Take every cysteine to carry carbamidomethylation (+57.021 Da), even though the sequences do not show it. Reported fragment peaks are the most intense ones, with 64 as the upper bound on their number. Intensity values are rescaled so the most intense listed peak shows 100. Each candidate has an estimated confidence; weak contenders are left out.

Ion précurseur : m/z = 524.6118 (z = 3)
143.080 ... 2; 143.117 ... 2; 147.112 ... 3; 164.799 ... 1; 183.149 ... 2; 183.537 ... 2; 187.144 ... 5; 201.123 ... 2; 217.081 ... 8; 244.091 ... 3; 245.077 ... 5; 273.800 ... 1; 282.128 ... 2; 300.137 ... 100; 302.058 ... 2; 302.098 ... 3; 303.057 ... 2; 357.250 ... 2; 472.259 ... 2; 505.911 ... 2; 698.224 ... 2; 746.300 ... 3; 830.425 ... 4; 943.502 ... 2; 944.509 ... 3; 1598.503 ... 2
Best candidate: DEGITILNMNRPAK [strong]
PTMs: none
Error: -0.1 ppm
Matched intensity: 17%
Protein: Enoyl-CoA hydratase, mitochondrial (ech-5, O45106)
Species: Caenorhabditis elegans
Residues the ladder does not order: D1-E2, I4-I6, N8-A13
Fragment matches:
- 147.112: y1
- 830.425: y7
- 943.502: y8
- 472.259: y8++
- 245.077: b2
- 302.098: b3
- 201.123: y2-NH3
- 217.081: a2

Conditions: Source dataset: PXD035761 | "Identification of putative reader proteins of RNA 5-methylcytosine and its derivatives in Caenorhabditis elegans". Taxonomy: Caenorhabditis elegans. Sample conditions: material: whole worm lysate, RNA bait pulldown; time: gravid adult; medium: NGM plates with E. coli HB101. The protein sample was treated with trypsin for digestion. Instrument: Q Exactive. Peaks come from MaxQuant's processed lists, in which most multiply charged fragments are given as 1+.